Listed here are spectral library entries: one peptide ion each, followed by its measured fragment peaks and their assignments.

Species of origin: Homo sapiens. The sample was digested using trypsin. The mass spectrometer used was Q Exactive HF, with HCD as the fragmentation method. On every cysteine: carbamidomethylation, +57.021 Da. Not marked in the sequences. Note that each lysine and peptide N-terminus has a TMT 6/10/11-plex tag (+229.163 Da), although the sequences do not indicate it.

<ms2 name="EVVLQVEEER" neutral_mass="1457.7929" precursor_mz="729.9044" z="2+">
<data>
<ion MZ="112.087" rel_int="10" ann="immonium R-NH3"/>
<ion MZ="115.087" rel_int="7"/>
<ion MZ="116.071" rel_int="13"/>
<ion MZ="158.092" rel_int="20" ann="y1-NH3"/>
<ion MZ="173.055" rel_int="7"/>
<ion MZ="175.119" rel_int="93" ann="y1"/>
<ion MZ="183.113" rel_int="6"/>
<ion MZ="186.153" rel_int="4"/>
<ion MZ="188.159" rel_int="12"/>
<ion MZ="199.144" rel_int="7" ann="internal VV"/>
<ion MZ="208.122" rel_int="8"/>
<ion MZ="208.129" rel_int="11"/>
<ion MZ="226.118" rel_int="6"/>
<ion MZ="229.118" rel_int="9" ann="internal VE"/>
<ion MZ="230.170" rel_int="75" ann="tag ion"/>
<ion MZ="230.176" rel_int="15"/>
<ion MZ="231.097" rel_int="5" ann="internal EE-CO"/>
<ion MZ="241.082" rel_int="11" ann="internal EE-H2O"/>
<ion MZ="242.150" rel_int="25" ann="internal LQ"/>
<ion MZ="259.092" rel_int="9" ann="internal EE"/>
<ion MZ="269.124" rel_int="12"/>
<ion MZ="280.165" rel_int="5"/>
<ion MZ="286.151" rel_int="5" ann="y2-H2O"/>
<ion MZ="287.135" rel_int="10" ann="y2-NH3"/>
<ion MZ="304.161" rel_int="66" ann="y2"/>
<ion MZ="331.217" rel_int="41" ann="a1"/>
<ion MZ="335.720" rel_int="6"/>
<ion MZ="341.218" rel_int="14" ann="internal VLQ"/>
<ion MZ="359.212" rel_int="93" ann="b1"/>
<ion MZ="376.275" rel_int="7"/>
<ion MZ="380.156" rel_int="5"/>
<ion MZ="384.296" rel_int="7"/>
<ion MZ="398.167" rel_int="10"/>
<ion MZ="416.177" rel_int="4" ann="y3-NH3"/>
<ion MZ="430.286" rel_int="21" ann="a2"/>
<ion MZ="433.204" rel_int="25" ann="y3"/>
<ion MZ="440.286" rel_int="4" ann="internal VVLQ"/>
<ion MZ="458.281" rel_int="76" ann="b2"/>
<ion MZ="473.257" rel_int="6"/>
<ion MZ="529.355" rel_int="13" ann="a3"/>
<ion MZ="545.220" rel_int="5" ann="y4-NH3"/>
<ion MZ="557.349" rel_int="100" ann="b3"/>
<ion MZ="562.247" rel_int="7" ann="y4"/>
<ion MZ="661.314" rel_int="10" ann="y5"/>
<ion MZ="670.433" rel_int="66" ann="b4"/>
<ion MZ="687.459" rel_int="14"/>
<ion MZ="758.394" rel_int="6"/>
<ion MZ="770.497" rel_int="10" ann="a5"/>
<ion MZ="772.343" rel_int="7" ann="y6-NH3"/>
<ion MZ="789.373" rel_int="9" ann="y6"/>
<ion MZ="798.491" rel_int="70" ann="b5"/>
<ion MZ="845.455" rel_int="4"/>
<ion MZ="897.560" rel_int="16" ann="b6"/>
<ion MZ="902.457" rel_int="30" ann="y7"/>
<ion MZ="1001.526" rel_int="29" ann="y8"/>
<ion MZ="1026.604" rel_int="15" ann="b7"/>
<ion MZ="1100.594" rel_int="33" ann="y9"/>
<ion MZ="1155.642" rel_int="4" ann="b8"/>
<ion MZ="1229.635" rel_int="14"/>
<ion MZ="1283.653" rel_int="5"/>
<ion MZ="1284.646" rel_int="6"/>
<ion MZ="1300.674" rel_int="34"/>
<ion MZ="1301.674" rel_int="64"/>
<ion MZ="1303.683" rel_int="37"/>
</data>
</ms2>
Chance of being right: 99%